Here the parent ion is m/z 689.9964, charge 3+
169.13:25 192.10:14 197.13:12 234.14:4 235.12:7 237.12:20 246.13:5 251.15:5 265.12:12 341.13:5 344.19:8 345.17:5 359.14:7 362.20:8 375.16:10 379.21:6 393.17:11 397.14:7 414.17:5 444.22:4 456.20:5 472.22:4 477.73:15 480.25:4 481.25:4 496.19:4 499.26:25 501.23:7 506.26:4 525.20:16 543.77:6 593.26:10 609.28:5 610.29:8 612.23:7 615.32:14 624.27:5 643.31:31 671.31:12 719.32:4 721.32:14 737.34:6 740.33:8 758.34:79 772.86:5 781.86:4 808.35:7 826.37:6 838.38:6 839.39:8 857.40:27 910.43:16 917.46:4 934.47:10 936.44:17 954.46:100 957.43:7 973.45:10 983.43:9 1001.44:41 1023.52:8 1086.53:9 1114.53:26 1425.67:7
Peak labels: 954.46 y_9, 758.34 y_7, 1001.44 b_8, 643.31 b_5, 857.40 y_8, 1114.53 b_9, 499.26 y_4, 169.13 PV-CO internal, 237.12 a_2, 936.44 y_9-H2O, 477.73 y_9(2+), 615.32 a_5, 265.12 b_2, 671.31 y_6, 197.13 PV internal, 393.17 b_3, 593.26 PVSGDH internal, 973.45 a_8, 375.16 b_3-H2O, 1086.53 a_9, 983.43 b_8-H2O, 740.33 y_7-H2O, 839.39 y_8-H2O, 344.19 y_3-H2O, 362.20 y_3, 501.23 b_8(2+), 359.14 PTC(+57.02) internal, 235.12 HP internal, 1425.67 y_13, 397.14 SGDH internal, 379.21 QIH internal, 456.20 PVSGD internal, 341.13 PTC(+57.02)-H2O internal, 251.15 IH internal, 345.17 y_3-NH3, 772.86 y_14-H2O(2+), 481.25 y_4-H2O, 496.19 HPTC(+57.02) internal, 472.22 PTC(+57.02)I internal, 506.26 b_4, 781.86 y_14(2+), 480.25 TQIH internal, 234.14 y_2
Match: YTQIHPTC(+57.02)IPVSGDHQSK
How sure: 99%
Mods: carbamidomethylation on C8; Share of listed intensity explained: 80%; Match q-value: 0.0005; From protein: succinate dehydrogenase (Fjoh_0676, A5FM52); Precursor neutral mass: 2066.967 Da; Termini: one end was not made by the enzyme

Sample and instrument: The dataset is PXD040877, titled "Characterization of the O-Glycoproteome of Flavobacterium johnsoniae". Material from Flavobacterium johnsoniae UW101 was analysed. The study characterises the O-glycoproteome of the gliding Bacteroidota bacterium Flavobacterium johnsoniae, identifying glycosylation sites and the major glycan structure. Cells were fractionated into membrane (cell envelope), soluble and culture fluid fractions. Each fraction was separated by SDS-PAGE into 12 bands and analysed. Experimental condition: strain: UW101; material: soluble fraction; extract: SDS-PAGE gel bands, trypsin digest. Digestion: trypsin. The instrument in this experiment was Orbitrap Fusion Lumos.